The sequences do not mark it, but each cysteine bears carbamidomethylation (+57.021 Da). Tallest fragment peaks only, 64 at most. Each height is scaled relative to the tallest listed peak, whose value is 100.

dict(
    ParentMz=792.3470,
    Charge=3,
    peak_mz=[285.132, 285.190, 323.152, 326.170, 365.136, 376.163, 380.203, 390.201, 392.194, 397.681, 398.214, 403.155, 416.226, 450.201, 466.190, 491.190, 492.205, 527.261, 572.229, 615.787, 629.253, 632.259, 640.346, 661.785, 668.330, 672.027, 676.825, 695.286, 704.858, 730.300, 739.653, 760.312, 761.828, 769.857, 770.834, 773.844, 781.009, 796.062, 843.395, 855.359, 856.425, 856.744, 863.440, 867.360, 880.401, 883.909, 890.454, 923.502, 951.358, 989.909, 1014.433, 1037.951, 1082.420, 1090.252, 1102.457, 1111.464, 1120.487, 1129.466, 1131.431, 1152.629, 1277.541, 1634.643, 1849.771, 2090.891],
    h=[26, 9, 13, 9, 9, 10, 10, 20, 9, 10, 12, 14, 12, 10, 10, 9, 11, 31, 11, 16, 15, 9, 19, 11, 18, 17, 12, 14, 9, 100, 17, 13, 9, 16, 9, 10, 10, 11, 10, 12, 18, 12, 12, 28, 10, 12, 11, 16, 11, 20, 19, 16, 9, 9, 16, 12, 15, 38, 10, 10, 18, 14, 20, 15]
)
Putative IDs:
* HFIEITDDQFDFHTYCMR 0.85
* HFLEITDDQFDFHTYCMR 0.10
Mass alone cannot separate the I and L versions.
Precursor error: +1.9 ppm
Matched intensity: 41%
Bond coverage: 12 of 17
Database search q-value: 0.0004
Neutral mass: 2374.019 Da
Order not fixed by the main ion series: H1-F2, D8-F10, C16-R18
Peaks accounted for, assuming the first: 730.300: y5, 1129.466: y8, 527.261: b4, 867.360: y6, 285.132: b2, 390.201: internal FIE, 1014.433: y7, 640.346: b5, 856.425: b7, 2090.891: y16, 629.253: y4, 1634.643: y12, 760.312: y11²⁺, 1111.464: y8-H2O, 398.214: b3, 380.203: b3-H2O, 466.190: y3

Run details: Organism: Mus musculus. Experimental condition: material: sperm from caudal epididymis; time: 8 weeks old; multiplexed genotypes: Tmem232 knockout and wild type. enzyme=trypsin. Data were collected on timsTOF Pro. These are deconvoluted peaks, so an ion of higher charge, the precursor included, can appear at its 1+ m/z.